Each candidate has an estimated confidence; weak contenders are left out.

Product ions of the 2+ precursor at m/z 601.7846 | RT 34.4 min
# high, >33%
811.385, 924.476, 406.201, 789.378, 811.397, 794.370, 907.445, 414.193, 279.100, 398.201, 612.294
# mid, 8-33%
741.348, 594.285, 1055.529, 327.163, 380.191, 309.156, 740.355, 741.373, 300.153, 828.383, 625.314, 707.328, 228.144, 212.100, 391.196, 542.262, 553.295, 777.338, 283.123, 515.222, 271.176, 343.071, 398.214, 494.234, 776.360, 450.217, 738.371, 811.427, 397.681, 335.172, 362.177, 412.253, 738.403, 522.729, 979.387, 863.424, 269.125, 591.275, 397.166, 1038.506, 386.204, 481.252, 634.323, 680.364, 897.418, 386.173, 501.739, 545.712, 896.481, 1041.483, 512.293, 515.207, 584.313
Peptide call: NLGEPTQALME
Confidence: 98%
Mass error: -8.5 ppm
Intensity explained: 48%
Protein match: Aspartate--tRNA(Asp/Asn) ligase (aspS, Q9A734)
Protein's organism: Caulobacter vibrioides
Peak identities: 279.10 y2; 300.15 internal LGE; 309.16 internal PTQ-H2O; 327.16 internal PTQ; 386.20 a4; 397.17 b4-NH3; 398.20 internal PTQA; 414.19 b4; 494.23 b5-NH3; 591.28 y5; 594.29 b6-H2O; 612.29 b6; 740.36 b7; 789.38 y7; 794.37 b8-NH3; 811.40 b8; 896.48 a9; 907.45 b9-NH3; 924.48 b9; 1038.51 b10-NH3; 1055.53 b10

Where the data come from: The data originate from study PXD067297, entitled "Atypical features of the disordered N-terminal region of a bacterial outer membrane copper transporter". Organism: Caulobacter vibrioides NA1000. Recorded for this sample: strain: NA1000; medium: PYE. The peptides result from digestion with trypsin. Acquisition instrument: timsTOF Pro.